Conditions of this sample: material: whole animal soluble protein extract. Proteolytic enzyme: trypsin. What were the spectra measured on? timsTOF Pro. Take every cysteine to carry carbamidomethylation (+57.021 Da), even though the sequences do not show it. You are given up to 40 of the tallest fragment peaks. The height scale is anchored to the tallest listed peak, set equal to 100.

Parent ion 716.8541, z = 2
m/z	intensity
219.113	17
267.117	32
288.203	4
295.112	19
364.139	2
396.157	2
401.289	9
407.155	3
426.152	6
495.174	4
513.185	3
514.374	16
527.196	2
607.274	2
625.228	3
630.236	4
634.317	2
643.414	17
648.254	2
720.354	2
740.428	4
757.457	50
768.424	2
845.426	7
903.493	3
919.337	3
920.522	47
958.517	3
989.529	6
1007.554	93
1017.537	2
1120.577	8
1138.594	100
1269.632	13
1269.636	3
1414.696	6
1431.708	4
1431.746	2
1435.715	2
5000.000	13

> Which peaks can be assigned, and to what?
m/z 288.203: y2 +LR
m/z 401.289: y3 +I
m/z 514.374: y4 +L
m/z 643.414: y5 +E
m/z 757.457: y6 +N
m/z 920.522: y7 +Y
m/z 1007.554: y8 +S
m/z 1138.594: y9 +M
m/z 1269.632: y10 +M
m/z 295.112: b2 +YM
m/z 426.152: b3 +M
m/z 513.185: b4 +S
m/z 919.337: b7 +YNE
m/z 740.428: y6-NH3
m/z 903.493: y7-NH3
m/z 1120.577: y9-H2O
m/z 495.174: b4-H2O
m/z 267.117: a2
m/z 407.155: int YNE

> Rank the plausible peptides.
{"YMMSYNELILR": "99%"}